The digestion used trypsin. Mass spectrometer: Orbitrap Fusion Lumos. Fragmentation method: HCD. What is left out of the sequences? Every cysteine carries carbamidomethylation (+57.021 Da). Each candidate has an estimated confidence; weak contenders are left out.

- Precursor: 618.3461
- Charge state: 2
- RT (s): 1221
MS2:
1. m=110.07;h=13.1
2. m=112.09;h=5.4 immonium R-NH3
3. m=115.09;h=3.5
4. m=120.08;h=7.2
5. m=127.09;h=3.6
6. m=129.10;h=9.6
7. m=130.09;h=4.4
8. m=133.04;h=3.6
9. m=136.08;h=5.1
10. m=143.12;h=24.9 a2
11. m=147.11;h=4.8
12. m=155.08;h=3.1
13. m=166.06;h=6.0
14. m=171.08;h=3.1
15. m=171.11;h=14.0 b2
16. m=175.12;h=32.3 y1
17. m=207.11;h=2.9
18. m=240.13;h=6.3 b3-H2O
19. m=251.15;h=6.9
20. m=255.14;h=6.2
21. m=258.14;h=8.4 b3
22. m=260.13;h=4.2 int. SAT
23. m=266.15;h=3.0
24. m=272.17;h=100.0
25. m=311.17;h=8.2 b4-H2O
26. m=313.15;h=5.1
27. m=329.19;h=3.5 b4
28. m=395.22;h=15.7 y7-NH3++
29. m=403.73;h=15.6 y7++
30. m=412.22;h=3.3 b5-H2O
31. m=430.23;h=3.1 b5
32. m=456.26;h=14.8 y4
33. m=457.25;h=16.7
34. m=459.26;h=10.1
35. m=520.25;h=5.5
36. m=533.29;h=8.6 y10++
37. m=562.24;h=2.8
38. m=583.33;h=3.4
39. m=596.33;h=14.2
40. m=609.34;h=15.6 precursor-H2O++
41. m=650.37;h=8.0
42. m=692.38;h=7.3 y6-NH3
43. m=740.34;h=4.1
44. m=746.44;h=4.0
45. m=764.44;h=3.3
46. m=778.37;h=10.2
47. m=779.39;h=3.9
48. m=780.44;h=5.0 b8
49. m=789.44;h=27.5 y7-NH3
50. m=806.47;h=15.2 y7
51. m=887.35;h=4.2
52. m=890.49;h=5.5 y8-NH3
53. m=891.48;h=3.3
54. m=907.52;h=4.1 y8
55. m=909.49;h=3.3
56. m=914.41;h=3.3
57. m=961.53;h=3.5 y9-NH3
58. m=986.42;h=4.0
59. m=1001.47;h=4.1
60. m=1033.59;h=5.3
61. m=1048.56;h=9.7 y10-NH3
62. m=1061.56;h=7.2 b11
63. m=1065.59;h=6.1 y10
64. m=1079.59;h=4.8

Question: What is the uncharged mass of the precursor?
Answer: First m/z − 1.00728, then × 2: 1234.678 Da.

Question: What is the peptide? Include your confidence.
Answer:
#1 AVSATPPRPPSR (confident)

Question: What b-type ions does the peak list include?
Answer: b2, b3, b4, b5, b8 and b11.

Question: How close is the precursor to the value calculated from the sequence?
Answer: Compared with the calculated m/z (618.3464), the error amounts to -0.5 ppm.